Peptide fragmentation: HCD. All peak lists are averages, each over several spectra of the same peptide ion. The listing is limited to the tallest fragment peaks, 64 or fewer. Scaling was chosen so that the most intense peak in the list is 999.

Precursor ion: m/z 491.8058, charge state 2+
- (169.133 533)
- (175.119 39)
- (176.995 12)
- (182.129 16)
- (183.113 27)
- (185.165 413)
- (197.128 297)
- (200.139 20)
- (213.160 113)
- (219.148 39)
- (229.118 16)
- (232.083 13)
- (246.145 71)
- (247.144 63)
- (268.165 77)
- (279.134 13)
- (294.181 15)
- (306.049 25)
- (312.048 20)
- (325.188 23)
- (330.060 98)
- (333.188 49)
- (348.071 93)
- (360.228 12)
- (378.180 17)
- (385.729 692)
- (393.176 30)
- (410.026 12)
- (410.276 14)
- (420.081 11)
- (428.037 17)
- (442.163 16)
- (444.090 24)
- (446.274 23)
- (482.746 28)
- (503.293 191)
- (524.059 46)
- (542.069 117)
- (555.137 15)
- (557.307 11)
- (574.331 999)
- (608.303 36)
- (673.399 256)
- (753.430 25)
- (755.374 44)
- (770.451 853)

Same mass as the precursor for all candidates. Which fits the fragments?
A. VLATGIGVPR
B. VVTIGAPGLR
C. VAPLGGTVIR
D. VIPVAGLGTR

Final answer: D, VIPVAGLGTR.

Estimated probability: 99%
Assigned peaks:
ion	m/z
y6+	574.331
y8+	770.451
y8++	385.729
int(PV-CO)	169.133
a2+	185.165
int(PV)	197.128
y7+	673.399
y5+	503.293
b2+	213.160
int(PVA)	268.165
y3+	333.188
y1+	175.119
y8-NH3+	753.430
y4+	446.274
int(PVAG)	325.188
y6-NH3+	557.307